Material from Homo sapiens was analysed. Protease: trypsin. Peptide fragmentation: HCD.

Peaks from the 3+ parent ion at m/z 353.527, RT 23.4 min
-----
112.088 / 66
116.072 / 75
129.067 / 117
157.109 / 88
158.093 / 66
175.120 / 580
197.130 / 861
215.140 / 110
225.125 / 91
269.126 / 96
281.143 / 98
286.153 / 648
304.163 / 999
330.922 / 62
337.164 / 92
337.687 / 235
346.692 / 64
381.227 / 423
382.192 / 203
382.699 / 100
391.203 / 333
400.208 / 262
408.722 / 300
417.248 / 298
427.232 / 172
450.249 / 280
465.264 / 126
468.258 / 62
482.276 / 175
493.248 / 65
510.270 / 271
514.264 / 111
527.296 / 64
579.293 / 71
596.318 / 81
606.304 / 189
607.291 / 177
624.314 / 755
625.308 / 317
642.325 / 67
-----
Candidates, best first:
#1 EIRENLER [0.99]
Mods: none
Chemical formula: C43H75N15O16
Theoretical neutral mass: 1057.5516 Da
Explained intensity: 57%
Protein match: Dachshund homolog 2 (DACH2, Q96NX9)
Organism: Homo sapiens
Matched peaks:
112.09 → immonium R-NH3
157.11 → y(1)-H2O
158.09 → y(1)-NH3
175.12 → y(1)
215.14 → a(2)
225.13 → b(2)-H2O
286.15 → y(2)-H2O
304.16 → y(2)
381.23 → b(3)-H2O
400.21 → y(6)-NH3(2+)
408.72 → y(6)(2+)
417.25 → y(3)
465.26 → y(7)(2+)
510.27 → b(4)-H2O
514.26 → y(4)-NH3
624.31 → b(5)-H2O
642.33 → b(5)